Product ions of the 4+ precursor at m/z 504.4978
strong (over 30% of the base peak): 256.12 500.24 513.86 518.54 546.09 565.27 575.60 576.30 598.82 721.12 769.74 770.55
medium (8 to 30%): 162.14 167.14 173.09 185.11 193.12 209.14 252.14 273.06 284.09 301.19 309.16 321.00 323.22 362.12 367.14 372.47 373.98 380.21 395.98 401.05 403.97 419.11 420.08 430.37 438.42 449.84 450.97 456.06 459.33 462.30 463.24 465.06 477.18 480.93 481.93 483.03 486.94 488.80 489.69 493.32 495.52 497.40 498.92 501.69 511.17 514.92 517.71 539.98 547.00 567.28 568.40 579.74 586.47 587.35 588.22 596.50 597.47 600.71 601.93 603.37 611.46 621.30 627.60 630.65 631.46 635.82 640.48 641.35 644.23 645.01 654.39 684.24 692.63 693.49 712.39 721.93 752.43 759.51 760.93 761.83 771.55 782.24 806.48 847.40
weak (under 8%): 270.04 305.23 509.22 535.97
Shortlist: {"K(+8.01)ADGPPGPHDGGDR(+10.01)PSAEAR(+10.01)": 0.99}
Bond coverage: 11 of 19
Protein's organism: Homo sapiens
Peak assignments: y1 (185.11); y2 (256.12); b3-H2O (305.23); b3 (323.22); b4 (380.21); b5 (477.18); precursor-H2O 4+ (500.24); y10-H2O 2+ (509.22); y15 3+ (513.86); y10 2+ (518.54); y16 3+ (546.09); y17 3+ (565.27); y11 2+ (575.60); b7 (631.46); y6 (640.48); y6 isotope (641.35); y14 2+ (721.12); y15 2+ (769.74); y7 (806.48)

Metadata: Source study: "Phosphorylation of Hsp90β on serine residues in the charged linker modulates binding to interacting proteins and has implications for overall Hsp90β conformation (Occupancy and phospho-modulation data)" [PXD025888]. Source species: Homo sapiens. What were the spectra measured on? Orbitrap Fusion. Expect fragment mass errors of up to 0.5 m/z.